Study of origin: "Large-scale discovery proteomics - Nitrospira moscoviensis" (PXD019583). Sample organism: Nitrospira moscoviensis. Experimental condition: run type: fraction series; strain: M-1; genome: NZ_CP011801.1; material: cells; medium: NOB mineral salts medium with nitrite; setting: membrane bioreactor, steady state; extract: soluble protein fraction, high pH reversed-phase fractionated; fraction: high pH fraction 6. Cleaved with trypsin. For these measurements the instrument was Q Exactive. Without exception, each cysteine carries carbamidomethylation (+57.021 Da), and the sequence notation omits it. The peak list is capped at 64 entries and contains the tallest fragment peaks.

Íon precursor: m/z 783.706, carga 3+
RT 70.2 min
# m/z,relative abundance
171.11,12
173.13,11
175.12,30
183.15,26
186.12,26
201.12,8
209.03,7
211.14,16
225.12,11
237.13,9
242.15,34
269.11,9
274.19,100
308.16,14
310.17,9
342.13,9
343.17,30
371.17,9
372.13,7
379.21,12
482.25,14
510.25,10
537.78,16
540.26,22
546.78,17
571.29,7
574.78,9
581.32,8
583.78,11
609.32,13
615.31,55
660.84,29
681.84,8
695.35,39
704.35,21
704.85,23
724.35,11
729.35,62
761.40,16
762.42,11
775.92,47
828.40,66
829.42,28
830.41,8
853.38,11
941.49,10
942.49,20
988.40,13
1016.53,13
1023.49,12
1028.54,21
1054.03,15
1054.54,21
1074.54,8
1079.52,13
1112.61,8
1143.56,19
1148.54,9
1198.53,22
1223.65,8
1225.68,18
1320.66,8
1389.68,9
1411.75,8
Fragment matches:
b2	171.11
b3	242.15
y2	310.17
a5	482.25
b5	510.25
y4	571.29
a6	581.32
b6	609.32
b7	724.35
b8	853.38
y7	988.40
b10	1023.49
y9	1198.53
Candidate: GLAMHVDELGKPLCPCNFYK
P(correct): 90%
Not ruled out: none
Modified residues: only the fixed ones
Molecular formula: C104H161N27O29S3
Calculated monoisotopic mass: 2348.1116 Da
Matched intensity: 15%
Source protein: ferredoxin:thioredoxin reductase (NITMOv2_4069, A0A0K2GHM2)
Residues: 40-59
Measured neutral mass: 2348.096 Da
Likely also present: IQHERPMLSLDSLVNPEDVR/3 at m/z 783.40, with y1 175.12, y2 274.19, b3 379.21, y5 615.31, y6 729.35, b6 761.40, y9 1028.54, y10 1143.56, b11 1320.66